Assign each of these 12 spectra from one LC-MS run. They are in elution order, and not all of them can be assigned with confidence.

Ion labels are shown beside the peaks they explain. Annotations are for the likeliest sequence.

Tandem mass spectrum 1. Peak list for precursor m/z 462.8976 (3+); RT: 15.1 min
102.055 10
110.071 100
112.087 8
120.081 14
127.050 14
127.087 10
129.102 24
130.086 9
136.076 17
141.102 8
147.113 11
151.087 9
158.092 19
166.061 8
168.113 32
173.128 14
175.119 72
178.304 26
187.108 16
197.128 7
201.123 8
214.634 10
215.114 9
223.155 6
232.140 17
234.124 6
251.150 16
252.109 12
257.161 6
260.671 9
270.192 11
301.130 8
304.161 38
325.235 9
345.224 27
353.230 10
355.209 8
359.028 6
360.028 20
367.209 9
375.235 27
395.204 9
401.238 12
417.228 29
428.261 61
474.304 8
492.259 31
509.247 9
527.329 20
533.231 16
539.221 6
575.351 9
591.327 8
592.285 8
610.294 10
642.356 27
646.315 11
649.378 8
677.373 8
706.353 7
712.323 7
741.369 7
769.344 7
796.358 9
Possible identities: unidentified
Measured neutral mass: 1385.671 Da

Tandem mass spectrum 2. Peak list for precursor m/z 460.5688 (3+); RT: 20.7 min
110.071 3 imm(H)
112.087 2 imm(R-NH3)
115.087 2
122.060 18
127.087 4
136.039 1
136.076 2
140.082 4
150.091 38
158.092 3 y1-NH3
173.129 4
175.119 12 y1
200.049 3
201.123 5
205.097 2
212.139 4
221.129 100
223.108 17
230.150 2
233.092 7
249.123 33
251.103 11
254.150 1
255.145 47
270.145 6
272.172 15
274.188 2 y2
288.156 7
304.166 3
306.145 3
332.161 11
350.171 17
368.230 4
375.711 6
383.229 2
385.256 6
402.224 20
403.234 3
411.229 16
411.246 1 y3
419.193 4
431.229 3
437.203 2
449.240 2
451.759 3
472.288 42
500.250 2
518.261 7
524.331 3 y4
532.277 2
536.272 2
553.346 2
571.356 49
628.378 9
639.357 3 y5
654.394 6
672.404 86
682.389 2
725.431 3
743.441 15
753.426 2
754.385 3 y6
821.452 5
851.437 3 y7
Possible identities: {"EGLTQPDDLHVR": "80%", "something else": "20%"}
Measured neutral mass: 1378.685 Da

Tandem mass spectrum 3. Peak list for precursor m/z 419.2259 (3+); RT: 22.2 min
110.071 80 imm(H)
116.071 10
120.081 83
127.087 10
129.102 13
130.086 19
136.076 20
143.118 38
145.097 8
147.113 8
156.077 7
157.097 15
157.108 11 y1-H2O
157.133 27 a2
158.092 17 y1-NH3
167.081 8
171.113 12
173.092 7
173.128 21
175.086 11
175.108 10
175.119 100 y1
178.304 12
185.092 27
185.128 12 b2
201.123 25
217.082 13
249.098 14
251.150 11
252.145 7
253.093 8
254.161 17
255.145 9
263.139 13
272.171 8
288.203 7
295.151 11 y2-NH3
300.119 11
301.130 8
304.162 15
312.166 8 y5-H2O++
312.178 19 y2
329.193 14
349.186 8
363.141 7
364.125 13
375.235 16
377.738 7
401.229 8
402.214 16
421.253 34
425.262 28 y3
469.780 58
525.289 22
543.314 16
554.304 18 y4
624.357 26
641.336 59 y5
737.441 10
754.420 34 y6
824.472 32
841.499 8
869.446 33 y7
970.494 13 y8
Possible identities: {"LATTDLSELHR": "99%"}
Modified residues: none
Chemical formula: C53H90N16O19
Measured neutral mass: 1254.656 Da

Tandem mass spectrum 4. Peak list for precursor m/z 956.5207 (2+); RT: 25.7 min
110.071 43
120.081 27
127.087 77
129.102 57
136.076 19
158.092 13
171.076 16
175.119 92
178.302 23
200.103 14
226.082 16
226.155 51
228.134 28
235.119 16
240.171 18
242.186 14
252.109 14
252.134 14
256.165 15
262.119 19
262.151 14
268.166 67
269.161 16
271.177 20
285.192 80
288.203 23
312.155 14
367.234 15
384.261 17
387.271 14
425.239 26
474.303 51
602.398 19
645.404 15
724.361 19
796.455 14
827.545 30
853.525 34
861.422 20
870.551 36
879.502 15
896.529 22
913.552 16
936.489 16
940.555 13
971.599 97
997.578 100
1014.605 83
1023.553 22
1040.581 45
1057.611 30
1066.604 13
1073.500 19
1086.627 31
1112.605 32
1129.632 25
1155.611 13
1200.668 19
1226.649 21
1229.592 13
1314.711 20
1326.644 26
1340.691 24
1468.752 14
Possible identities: none found
Measured neutral mass: 1911.027 Da

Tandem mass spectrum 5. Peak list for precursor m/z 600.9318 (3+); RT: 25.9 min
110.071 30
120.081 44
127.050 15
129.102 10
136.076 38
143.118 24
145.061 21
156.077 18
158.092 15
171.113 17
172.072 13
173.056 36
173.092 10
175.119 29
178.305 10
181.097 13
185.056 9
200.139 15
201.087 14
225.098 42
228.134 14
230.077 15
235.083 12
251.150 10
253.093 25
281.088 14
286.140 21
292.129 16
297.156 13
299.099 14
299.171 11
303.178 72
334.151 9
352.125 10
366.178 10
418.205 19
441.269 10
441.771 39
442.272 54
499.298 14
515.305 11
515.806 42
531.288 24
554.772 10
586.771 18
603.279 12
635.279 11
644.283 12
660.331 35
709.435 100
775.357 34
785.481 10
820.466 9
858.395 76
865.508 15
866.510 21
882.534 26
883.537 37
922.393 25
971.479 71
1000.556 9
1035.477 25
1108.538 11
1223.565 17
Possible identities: not identified
Measured neutral mass: 1799.774 Da

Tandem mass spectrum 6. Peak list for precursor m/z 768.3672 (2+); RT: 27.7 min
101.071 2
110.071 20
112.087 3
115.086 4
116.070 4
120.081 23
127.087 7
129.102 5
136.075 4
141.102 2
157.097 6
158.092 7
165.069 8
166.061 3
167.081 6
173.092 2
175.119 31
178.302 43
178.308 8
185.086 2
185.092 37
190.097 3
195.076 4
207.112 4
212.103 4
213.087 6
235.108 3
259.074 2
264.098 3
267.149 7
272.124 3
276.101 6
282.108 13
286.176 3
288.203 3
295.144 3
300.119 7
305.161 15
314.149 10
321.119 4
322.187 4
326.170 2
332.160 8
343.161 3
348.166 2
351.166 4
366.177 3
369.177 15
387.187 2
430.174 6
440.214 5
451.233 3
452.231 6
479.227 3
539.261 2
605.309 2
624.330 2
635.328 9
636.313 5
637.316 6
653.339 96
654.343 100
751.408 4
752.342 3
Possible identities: no reliable match
Measured neutral mass: 1534.720 Da

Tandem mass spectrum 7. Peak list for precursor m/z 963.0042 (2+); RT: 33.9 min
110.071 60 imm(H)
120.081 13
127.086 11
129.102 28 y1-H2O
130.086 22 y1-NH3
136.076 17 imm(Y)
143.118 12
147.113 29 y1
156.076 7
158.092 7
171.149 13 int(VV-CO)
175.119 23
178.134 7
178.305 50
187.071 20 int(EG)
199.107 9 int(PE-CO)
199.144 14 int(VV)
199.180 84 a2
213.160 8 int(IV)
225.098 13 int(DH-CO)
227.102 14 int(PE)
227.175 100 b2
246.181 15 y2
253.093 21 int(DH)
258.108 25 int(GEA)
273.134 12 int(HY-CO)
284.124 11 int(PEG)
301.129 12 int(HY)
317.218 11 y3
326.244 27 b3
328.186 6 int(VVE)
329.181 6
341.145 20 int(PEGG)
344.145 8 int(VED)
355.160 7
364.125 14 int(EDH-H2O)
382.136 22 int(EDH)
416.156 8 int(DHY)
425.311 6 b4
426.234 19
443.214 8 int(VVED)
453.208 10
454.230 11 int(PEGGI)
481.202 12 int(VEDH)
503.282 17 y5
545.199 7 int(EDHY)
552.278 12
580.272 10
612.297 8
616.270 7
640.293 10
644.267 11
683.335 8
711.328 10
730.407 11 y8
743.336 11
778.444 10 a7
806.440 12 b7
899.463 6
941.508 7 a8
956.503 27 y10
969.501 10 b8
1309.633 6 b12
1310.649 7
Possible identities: {"IIVVEDHYPEGGIGEAVK": "99%"}
Modified residues: none
Chemical formula: C87H137N21O28
Protein: transketolase (O3P69_006009, A0AAW0U555)
Measured neutral mass: 1923.994 Da

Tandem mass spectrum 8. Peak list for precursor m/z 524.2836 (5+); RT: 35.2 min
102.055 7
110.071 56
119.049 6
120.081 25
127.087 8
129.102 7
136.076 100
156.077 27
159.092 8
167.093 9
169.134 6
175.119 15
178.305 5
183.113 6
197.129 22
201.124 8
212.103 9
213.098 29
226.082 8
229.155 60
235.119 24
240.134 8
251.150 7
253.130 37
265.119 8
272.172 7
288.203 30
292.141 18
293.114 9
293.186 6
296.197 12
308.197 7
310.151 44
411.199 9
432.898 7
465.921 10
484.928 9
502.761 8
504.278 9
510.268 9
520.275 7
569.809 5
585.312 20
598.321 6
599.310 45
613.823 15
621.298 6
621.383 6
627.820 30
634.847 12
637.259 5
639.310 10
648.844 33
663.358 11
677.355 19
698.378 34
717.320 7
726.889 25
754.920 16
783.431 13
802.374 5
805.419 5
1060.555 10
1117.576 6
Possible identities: none found
Measured neutral mass: 2616.382 Da

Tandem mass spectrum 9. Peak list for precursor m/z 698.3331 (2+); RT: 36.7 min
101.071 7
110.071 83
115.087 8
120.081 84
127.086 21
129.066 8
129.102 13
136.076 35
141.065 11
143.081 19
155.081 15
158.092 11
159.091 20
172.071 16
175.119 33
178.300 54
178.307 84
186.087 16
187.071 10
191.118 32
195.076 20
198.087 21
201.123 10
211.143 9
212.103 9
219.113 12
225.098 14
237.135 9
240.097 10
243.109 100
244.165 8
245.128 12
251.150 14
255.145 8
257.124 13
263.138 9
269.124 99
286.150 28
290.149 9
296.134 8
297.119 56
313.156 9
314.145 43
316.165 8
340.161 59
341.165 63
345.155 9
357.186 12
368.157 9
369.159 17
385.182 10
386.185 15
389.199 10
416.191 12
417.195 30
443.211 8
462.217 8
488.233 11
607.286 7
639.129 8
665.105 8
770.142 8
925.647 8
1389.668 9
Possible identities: no reliable match
Measured neutral mass: 1394.652 Da

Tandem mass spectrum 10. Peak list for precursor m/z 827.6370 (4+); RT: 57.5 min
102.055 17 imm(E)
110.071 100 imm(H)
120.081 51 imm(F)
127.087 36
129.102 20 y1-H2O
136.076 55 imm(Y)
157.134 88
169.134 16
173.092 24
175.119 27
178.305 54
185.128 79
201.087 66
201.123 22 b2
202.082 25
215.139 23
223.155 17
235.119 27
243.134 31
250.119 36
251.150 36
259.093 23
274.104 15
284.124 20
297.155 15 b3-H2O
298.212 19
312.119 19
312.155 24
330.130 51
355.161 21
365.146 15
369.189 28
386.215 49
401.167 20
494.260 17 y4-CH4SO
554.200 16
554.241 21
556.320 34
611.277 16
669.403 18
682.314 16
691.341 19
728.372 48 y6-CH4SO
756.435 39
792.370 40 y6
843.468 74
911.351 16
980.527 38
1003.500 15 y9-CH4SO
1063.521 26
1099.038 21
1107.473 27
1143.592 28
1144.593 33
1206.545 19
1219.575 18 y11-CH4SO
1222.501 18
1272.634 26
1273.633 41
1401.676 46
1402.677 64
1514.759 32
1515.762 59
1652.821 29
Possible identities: {"LSNYLDPVDELHWDDVISEGFAPHTM(ox)YK": "60%", "something else": "40%"}
Measured neutral mass: 3306.519 Da

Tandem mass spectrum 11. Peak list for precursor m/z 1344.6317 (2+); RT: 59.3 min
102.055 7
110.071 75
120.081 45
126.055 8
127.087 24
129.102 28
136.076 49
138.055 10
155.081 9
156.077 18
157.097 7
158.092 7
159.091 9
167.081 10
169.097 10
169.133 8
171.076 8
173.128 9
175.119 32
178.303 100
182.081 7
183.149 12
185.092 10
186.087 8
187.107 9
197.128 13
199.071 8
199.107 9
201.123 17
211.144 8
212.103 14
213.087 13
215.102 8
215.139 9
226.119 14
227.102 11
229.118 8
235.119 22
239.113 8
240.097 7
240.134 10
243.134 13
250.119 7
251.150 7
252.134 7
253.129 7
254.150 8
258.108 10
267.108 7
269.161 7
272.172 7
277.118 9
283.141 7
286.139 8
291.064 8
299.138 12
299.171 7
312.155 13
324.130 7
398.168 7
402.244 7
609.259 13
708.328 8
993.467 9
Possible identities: no reliable match
Measured neutral mass: 2687.249 Da

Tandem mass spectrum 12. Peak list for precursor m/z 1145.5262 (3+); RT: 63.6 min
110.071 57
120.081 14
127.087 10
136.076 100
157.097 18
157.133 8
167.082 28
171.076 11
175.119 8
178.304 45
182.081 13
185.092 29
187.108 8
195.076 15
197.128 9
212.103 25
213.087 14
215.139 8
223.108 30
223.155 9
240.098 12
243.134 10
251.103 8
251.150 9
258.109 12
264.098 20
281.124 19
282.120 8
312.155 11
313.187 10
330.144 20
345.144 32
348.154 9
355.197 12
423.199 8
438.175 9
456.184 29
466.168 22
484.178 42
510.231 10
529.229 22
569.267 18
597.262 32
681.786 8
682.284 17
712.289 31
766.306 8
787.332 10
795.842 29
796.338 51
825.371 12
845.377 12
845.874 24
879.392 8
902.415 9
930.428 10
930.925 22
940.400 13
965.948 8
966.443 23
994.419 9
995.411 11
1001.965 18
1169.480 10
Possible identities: unknown
Measured neutral mass: 3433.557 Da

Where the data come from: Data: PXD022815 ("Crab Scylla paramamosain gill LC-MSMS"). Source species: Scylla paramamosain. Protease used: trypsin. The instrument was Orbitrap Fusion Lumos, and the fragmentation method was HCD.